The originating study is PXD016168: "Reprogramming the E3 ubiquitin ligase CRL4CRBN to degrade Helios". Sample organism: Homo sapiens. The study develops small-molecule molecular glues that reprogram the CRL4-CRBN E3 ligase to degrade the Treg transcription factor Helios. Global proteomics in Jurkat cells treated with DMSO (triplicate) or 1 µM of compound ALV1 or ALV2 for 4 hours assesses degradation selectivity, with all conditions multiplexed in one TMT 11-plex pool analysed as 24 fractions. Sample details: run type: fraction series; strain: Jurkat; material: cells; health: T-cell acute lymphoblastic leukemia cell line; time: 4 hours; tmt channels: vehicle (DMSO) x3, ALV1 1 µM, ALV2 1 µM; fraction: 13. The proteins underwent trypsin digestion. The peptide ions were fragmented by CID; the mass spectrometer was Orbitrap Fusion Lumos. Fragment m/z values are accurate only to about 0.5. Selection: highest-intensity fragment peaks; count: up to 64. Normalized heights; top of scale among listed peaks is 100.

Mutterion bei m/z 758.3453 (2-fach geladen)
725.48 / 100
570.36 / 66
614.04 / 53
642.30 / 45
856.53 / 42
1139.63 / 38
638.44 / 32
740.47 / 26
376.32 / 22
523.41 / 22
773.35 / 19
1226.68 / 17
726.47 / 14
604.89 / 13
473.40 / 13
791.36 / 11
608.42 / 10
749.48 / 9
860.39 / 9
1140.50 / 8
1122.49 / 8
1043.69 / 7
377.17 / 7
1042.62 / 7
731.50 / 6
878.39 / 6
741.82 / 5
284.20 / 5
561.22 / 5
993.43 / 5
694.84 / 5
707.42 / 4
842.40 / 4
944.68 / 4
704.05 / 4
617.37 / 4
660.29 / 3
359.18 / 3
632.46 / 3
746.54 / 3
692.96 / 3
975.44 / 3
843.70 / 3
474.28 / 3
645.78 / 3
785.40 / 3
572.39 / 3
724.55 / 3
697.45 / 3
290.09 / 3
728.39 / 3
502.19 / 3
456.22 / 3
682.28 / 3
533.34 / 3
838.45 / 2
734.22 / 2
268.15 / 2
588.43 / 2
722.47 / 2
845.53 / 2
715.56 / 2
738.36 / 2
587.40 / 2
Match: EC(cam)SPWMSDFK(tmt)
Estimated confidence: secure
Close rivals: none found
Mods: carbamidomethylation on C2 and a TMT 6/10/11-plex tag on K10
Organism: Homo sapiens
Fragment ions:
725.48  y4
570.36  y7^2
614.04  y8^2
642.30  b5-H2O
856.53  y5
1139.63  y7
638.44  y3
376.32  y1
523.41  y2
773.35  b6-H2O
1226.68  y8
726.47  y4 isotope
604.89  y8-H2O^2
791.36  b6
749.48  precursor-H2O^2
860.39  b7-H2O
1140.50  b9
1122.49  b9-H2O
377.17  b3
1042.62  y6
878.39  b7
993.43  b8
707.42  y4-H2O
660.29  b5
359.18  b3-H2O
975.44  b8-H2O
474.28  b4
290.09  b2
456.22  b4-H2O
838.45  y5-H2O